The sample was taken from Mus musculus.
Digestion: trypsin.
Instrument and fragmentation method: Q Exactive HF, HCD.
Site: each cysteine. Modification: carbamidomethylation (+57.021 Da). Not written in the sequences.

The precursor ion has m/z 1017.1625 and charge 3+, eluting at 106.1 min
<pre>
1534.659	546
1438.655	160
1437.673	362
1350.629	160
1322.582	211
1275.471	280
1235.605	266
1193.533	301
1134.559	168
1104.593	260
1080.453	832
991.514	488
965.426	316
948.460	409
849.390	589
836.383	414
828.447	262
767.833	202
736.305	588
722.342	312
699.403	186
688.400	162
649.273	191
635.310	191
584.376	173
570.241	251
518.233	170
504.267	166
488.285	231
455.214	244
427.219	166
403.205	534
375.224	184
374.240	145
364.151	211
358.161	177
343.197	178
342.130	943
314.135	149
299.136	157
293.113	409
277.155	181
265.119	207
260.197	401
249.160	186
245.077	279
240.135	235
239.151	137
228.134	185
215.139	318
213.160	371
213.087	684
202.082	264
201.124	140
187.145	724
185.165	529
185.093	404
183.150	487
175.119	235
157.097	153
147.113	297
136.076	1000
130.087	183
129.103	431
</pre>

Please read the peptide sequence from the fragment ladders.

Charge 3+ and m/z 1017.1625 put the neutral mass of the precursor at 3048.466 Da.

Stepping through the y ions from the C-terminus, beginning from water plus a proton (19.018):
y1 147.113: +128.095 = K
y2 260.197: +113.084 = L/I
y3 375.224: +115.027 = D
y4 504.267: +129.043 = E
y5 635.310: +131.043 = M
y6 722.342: +87.032 = S
y7 836.383: +114.041 = N
y8 965.426: +129.043 = E
y9 1080.453: +115.027 = D
y10 1193.533: +113.080 = L/I
y11 1322.582: +129.049 = E
y13 1534.659: +212.077 = maybe D + P; order not shown
The last y ion falls 1514.81 short of MH+, which corresponds to a gap that this step does not resolve

The b ladder begins at 1.007 (a proton) and is read from the N-terminus:
b2 215.139: +214.132 = maybe L/I + T; order not shown
b3 343.197: +128.058 = Q
b5 584.376: +241.179 = maybe K + L/I; order not shown
b6 699.403: +115.027 = D
b7 828.447: +129.044 = E
b8 991.514: +163.067 = Y
b9 1104.593: +113.079 = L/I

b 1104.593 plus y 1534.659 differs from the neutral mass plus two protons by 411.23 = a gap that this step does not resolve

These singly charged ions give only part of the sequence: <gap 214.132>Q<gap 241.179>DEYL<gap 411.23><gap 212.077>ELDENSMEDLK. Each L may be isoleucine.

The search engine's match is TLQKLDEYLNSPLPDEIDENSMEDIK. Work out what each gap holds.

TL accounts for the 214.132 gap (calc. 214.132).
KL accounts for the 241.179 gap (calc. 241.179).
NSPL accounts for the 411.23 gap (calc. 411.212).
PD accounts for the 212.077 gap (calc. 212.080).
Its calculated mass is 3048.449 Da, and the precursor gives 3048.466.

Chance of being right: 99%
Fragment matches: 129.103 (y1-18), 130.087 (y1-17), 136.076 (Imm-Y), 147.113 (y1), 187.145 (a2), 215.139 (b2), 260.197 (y2), 299.136 (int. NSP), 342.130 (int. PDE), 343.197 (b3), 358.161 (int. LDE), 375.224 (y3), 455.214 (int. LPDE), 504.267 (y4), 570.241 (int. PDEID), 584.376 (b5), 635.310 (y5), 699.403 (b6), 722.342 (y6), 767.833 (y13^2), 828.447 (b7), 836.383 (y7), 965.426 (y8), 991.514 (b8), 1080.453 (y9), 1104.593 (b9), 1193.533 (y10), 1322.582 (y11), 1534.659 (y13)